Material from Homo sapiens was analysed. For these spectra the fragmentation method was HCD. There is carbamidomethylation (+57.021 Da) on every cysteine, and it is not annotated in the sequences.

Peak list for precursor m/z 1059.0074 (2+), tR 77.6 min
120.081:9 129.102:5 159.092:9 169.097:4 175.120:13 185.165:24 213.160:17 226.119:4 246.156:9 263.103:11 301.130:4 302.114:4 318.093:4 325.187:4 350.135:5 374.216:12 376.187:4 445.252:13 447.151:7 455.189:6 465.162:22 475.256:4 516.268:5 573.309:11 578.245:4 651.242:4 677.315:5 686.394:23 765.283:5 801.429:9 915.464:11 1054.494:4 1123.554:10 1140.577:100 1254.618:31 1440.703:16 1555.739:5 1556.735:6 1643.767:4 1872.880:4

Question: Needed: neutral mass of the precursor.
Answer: Evaluating 2 × (m/z − 1.00728) gives 2116.000 Da.

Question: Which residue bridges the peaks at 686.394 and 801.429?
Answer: Delta = 115.035; match: aspartate (D) (residue mass 115.027).

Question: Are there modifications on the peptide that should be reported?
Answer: No reportable modification.

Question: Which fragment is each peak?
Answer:
* 120.081 = F immonium
* 159.092 = W immonium
* 175.120 = y(1)
* 185.165 = a(2)
* 213.160 = b(2)
* 226.119 = int PQ
* 246.156 = y(2)
* 263.103 = int FD
* 301.130 = int WN
* 302.114 = int DW
* 318.093 = int DSD
* 350.135 = int FDS
* 374.216 = y(3)
* 376.187 = int IFD
* 445.252 = y(4)
* 455.189 = int PQND
* 465.162 = int FDSD
* 475.256 = b(4)
* 573.309 = y(5)
* 677.315 = b(6)
* 686.394 = y(6)
* 801.429 = y(7)
* 915.464 = y(8)
* 1123.554 = y(10)-NH3
* 1140.577 = y(10)
* 1254.618 = y(11)
* 1440.703 = y(12)
* 1555.739 = y(13)
* 1556.735 = y(13) M+1

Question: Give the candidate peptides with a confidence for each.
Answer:
1. VIFDSDWNPQNDLQAQAR: very high

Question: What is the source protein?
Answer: Chromodomain-helicase-DNA-binding protein 1 (CHD1, O14646), residues 880 to 897; the same sequence is also encoded elsewhere (other genes: 1).

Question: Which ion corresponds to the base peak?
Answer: Identity of m/z 1140.577: y(10) - the last 10 residues (PQNDLQAQAR), charge 1+.

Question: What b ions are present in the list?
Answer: b2, b4 and b6.